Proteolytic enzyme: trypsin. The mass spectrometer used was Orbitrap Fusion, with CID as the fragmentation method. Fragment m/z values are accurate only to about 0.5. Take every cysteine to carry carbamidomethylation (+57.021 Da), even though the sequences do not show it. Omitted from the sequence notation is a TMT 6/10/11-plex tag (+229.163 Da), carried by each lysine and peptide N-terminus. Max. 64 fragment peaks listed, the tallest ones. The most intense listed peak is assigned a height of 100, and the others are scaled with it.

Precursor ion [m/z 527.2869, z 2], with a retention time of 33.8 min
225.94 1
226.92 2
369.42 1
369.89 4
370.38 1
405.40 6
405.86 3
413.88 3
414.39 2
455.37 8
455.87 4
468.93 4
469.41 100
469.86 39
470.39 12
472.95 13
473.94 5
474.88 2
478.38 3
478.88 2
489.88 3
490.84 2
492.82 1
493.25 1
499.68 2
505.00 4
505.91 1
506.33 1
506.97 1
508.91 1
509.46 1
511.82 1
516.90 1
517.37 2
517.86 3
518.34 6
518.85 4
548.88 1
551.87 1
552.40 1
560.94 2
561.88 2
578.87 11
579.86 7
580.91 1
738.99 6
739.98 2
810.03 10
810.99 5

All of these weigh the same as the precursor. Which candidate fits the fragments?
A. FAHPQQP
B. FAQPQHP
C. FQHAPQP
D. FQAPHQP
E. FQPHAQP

Chosen: E (FQPHAQP). The counts of b and y ions that match are 4 for A, 2 for B, 5 for C, 6 for D and 8 for E.

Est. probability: 85%
Peak annotations: 469.41 = b6(2+), 810.03 = b5, 738.99 = b4, 810.99 = b5+i, 505.00 = b2, 739.98 = b4+i, 505.91 = b2+i